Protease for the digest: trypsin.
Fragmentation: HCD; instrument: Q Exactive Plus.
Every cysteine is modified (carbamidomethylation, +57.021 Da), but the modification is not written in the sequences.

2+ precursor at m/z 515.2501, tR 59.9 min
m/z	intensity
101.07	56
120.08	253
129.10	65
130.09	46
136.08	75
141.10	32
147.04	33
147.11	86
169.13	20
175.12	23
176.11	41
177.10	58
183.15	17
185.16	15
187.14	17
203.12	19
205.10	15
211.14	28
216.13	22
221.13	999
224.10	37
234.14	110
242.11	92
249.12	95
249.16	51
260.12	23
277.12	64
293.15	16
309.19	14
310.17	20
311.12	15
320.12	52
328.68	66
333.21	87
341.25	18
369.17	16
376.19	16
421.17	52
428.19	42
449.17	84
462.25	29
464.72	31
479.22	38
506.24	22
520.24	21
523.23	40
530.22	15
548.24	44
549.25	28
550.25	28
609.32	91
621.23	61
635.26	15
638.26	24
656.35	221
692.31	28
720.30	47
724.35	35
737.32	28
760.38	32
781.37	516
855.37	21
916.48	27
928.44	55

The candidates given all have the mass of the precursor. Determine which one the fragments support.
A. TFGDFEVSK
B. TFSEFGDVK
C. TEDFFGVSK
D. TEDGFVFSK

Choice A (TFGDFEVSK).

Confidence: firm, 99%
Annotated peaks: imm F 120.08 | y1-H2O 129.10 | y1-NH3 130.09 | y1 147.11 | int. FG-CO 177.10 | int. FG 205.10 | y2-H2O 216.13 | a2 221.13 | y2 234.14 | b2 249.12 | int. FE 277.12 | int. FGD 320.12 | y3 333.21 | int. FEV 376.19 | b4 421.17 | int. GDFE 449.17 | y4 462.25 | y8(2+) 464.72 | prec-H2O(2+) 506.24 | y5 609.32 | y6 724.35 | y7 781.37 | y8 928.44